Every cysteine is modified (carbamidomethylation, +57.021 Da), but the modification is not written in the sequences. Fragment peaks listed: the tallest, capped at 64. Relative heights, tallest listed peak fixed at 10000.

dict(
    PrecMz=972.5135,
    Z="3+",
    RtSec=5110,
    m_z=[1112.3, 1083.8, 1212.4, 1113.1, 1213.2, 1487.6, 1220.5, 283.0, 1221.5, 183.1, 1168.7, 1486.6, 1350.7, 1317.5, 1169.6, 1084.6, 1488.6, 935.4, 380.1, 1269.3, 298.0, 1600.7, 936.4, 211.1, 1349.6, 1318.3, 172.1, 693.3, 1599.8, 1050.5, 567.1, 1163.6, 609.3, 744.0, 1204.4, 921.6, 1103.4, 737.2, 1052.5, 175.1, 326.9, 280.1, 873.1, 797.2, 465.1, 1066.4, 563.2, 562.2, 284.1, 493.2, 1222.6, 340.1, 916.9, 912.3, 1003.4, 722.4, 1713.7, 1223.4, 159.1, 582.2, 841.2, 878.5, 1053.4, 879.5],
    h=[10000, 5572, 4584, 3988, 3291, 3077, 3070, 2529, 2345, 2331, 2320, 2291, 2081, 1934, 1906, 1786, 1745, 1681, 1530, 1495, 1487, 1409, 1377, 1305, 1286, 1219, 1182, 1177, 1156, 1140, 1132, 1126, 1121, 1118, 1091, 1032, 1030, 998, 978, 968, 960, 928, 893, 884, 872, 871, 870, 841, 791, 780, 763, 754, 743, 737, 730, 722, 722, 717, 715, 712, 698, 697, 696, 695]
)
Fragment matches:
  175.1 y1 +R
  609.3 y5
  935.4 y7 +YY
  1050.5 y8 +D
  1163.6 y9 +L
  582.2 y9^2
  1220.5 y10 +G
  1349.6 y11 +E
  1486.6 y12 +H
  744.0 y12^2
  1599.8 y13 +I
  921.6 y15^2 +EI
  1083.8 y18^2 +PNI
  1112.3 y19^2 +G
  1168.7 y20^2 +L
  1212.4 y21^2 +S
  1317.5 y23^2 +PL
  878.5 y23^3
  283.0 b3 +D(-h2o)GQ
  380.1 b4 +P
  493.2 b5 +L
  693.3 b7 +SL
  912.3 y15-18^2
  562.2 b6-18
  563.2 b6-17
  465.1 a5
  1103.4 y19-17^2 or y19-18^2
  1221.5 y10 M+1
  1600.7 y13 M+1
Candidate: D(-h2o)GQPLSLGPNIEIIHEGLDYYALHIR, good
Calculated mass: 2914.4977 Da
Mass error: +7.2 ppm
Intensity explained: 55%
Cleavages seen: 16 of 25
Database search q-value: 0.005
Observed mass: 2914.519 Da
Order not shown by the fragments: D1-Q3, P9-I11, E12-I13, A22-I25

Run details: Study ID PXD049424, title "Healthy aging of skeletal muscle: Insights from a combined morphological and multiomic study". Organism: Homo sapiens. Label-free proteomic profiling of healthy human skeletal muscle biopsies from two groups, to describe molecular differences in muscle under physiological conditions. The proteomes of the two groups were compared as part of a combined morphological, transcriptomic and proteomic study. Sample conditions: material: skeletal muscle biopsy; clinical group: healthy (no neuromuscular disorder); extract: whole tissue protein lysate, tryptic digest. For digestion, trypsin was used. Instrument used: Orbitrap Fusion Lumos. Fragmentation used: HCD. Fragment tolerance: 0.5 m/z.